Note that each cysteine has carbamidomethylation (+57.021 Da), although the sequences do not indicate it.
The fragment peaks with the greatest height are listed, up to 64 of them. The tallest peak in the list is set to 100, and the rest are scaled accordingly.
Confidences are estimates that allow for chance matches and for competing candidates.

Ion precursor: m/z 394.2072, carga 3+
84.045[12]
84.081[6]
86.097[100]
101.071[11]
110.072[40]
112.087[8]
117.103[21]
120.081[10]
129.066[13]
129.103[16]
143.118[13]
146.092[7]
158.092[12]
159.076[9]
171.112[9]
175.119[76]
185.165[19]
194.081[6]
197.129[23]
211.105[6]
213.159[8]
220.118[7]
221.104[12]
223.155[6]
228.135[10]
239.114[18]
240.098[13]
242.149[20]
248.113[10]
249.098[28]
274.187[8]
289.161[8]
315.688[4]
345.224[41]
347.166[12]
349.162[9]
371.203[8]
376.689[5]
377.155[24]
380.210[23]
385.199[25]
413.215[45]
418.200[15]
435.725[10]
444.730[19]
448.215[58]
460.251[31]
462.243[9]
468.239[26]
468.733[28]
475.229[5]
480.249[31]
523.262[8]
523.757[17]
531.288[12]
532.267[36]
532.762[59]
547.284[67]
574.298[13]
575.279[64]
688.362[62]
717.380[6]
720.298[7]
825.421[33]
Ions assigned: 86.097 imm L/I, 175.119 y1+, 575.279 y5+, 688.362 y6+, 532.762 y9-NH3++, 413.215 y7++, 345.224 y3+, 110.072 imm H, 532.267 y9-H2O++, 825.421 y7+, 460.251 y4+, 468.733 y8-NH3++, 468.239 y8-H2O++, 143.118 int. AV-CO, 158.092 y1-NH3+, 84.045 imm Q-NH3, 101.071 imm Q, 228.135 b2+, 171.112 int. AV, 112.087 imm R-NH3, 274.187 y2+, 211.105 b2-NH3+
Peptide call: VQQHLDDAVR
Probability correct: 99%
Modified residues: none
Formula: C49H81N17O17
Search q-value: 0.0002
Precursor neutral mass: 1179.600 Da
Order taken from the database: V1-Q2

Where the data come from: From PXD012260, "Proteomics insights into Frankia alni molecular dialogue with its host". Sample organism: Frankia alni ACN14a. Proteolytic enzyme: trypsin. MS used: Q Exactive.